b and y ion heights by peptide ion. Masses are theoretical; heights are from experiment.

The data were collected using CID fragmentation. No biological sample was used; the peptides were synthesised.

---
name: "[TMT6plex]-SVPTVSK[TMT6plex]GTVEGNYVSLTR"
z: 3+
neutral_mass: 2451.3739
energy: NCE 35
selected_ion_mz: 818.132
mass: [317.202,389.251,416.271,476.283,575.351,579.368,607.879,614.371,648.333,658.403,707.937,713.440,738.414,772.458,800.472,826.962,852.457,857.991,870.478,909.479,920.012,939.522,970.536,989.057,1019.063,1032.573,1038.521,1068.597,1089.115,1137.590,1139.638,1238.638,1295.659,1739.949]
height: [13,3,21,4,4,7,4,5,1,13,8,6,4,27,12,4,3,16,16,20,7,15,5,8,100,8,12,17,1,5,19,3,9,1]
annotation: ["b1","y3","b2","y4","y5","b7++","b8++","b4","y12++","b9++","b10++","b5","y6","b11++","b6","y13++","y7","b13++","y14++","y8","y15++","b14++","y16++","b15++","y17++","b16++","y9","y18++","b17++","y10","b18++","y11","y12","y14"]

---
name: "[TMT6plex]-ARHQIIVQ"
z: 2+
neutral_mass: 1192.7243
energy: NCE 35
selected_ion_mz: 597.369
mass: [246.145,361.717,418.259,457.308,472.313,474.801,524.335,722.426,737.430,835.510,893.532,948.594,1047.662]
height: [3,7,30,3,5,84,100,2,1,4,1,9,7]
annotation: ["y2","b4++","b5++","b2","y4","b6++","b7++","b4","y6","b5","y7","b6","b7"]

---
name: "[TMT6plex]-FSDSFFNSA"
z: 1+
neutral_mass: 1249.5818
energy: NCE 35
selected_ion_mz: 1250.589
mass: [377.239,464.271,579.298,666.330,787.326,813.398,874.358,960.466,1074.509,1161.541]
height: [8,11,100,27,2,40,2,25,17,7]
annotation: ["b1","b2","b3","b4","y7","b5","y8","b6","b7","b8"]

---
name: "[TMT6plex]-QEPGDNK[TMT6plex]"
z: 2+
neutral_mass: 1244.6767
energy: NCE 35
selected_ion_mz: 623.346
mass: [331.687,358.229,376.276,380.214,487.271,490.319,584.324,605.346,641.346,662.367,756.373,759.420,870.415,888.462]
height: [4,22,12,1,69,100,5,59,11,5,71,86,9,14]
annotation: ["y4++","b1","y1","y5++","b2","y2","b3","y3","b4","y4","b5","y5","b6","y6"]

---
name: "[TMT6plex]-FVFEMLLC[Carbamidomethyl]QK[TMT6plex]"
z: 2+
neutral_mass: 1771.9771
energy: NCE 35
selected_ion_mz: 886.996
mass: [376.276,377.239,476.307,504.334,575.812,623.375,649.346,664.365,698.880,752.418,777.449,890.533,996.543,1021.574,1109.627,1150.616,1269.657,1297.685,1396.753,1397.716]
height: [53,51,47,7,4,34,6,31,8,100,48,5,31,48,26,41,15,38,32,25]
annotation: ["y1","b1","b2","y2","y7++","b3","y8++","y3","y9++","b4","y4","y5","b6","y6","b7","y7","b8","y8","y9","b9"]

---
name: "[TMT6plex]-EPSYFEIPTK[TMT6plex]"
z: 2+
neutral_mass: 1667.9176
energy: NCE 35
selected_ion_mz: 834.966
mass: [359.213,376.276,456.266,477.323,543.298,563.821,574.376,607.337,655.863,687.460,706.361,816.503,853.429,963.571,982.472,1095.556,1126.635,1293.656,1310.719]
height: [13,32,2,4,4,2,100,5,2,34,19,41,13,15,60,59,5,6,2]
annotation: ["b1","y1","b2","y2","b3","y7++","y3","y8++","y9++","y4","b4","y5","b5","y6","b6","b7","y7","b9","y9"]

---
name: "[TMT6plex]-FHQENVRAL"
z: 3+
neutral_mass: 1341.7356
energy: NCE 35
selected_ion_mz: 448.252
mass: [203.139,257.652,321.682,359.240,377.239,386.203,415.230,458.309,483.759,492.759,514.298,570.809,572.352,606.328,642.356,701.394,829.453]
height: [2,22,54,21,24,51,17,13,4,3,100,2,51,5,2,34,6]
annotation: ["y2","b2++","b3++","y3","b1","b4++","y7++","y4","y8++","b6++","b2","b7++","y5","b8++","b3","y6","y7"]

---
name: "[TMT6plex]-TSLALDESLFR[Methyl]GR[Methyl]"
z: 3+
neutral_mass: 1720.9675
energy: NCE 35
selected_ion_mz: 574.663
mass: [189.135,246.156,282.174,331.218,338.716,382.232,416.273,418.250,446.754,504.267,531.334,560.809,563.341,596.328,602.371,652.870,676.425,696.386,715.455,738.917,763.457,767.427,830.482,892.500,959.525,1046.557,1159.641]
height: [4,9,2,6,4,68,3,7,100,6,17,23,9,4,42,7,2,15,22,5,2,20,77,3,15,4,1]
annotation: ["y1","y2","y4++","b1","y5++","y6++","y3","b2","y7++","y8++","b3","y9++","y4","y10++","b4","y11++","y5","y12++","b5","b11++","y6","b12++","b6","y7","b7","b8","b9"]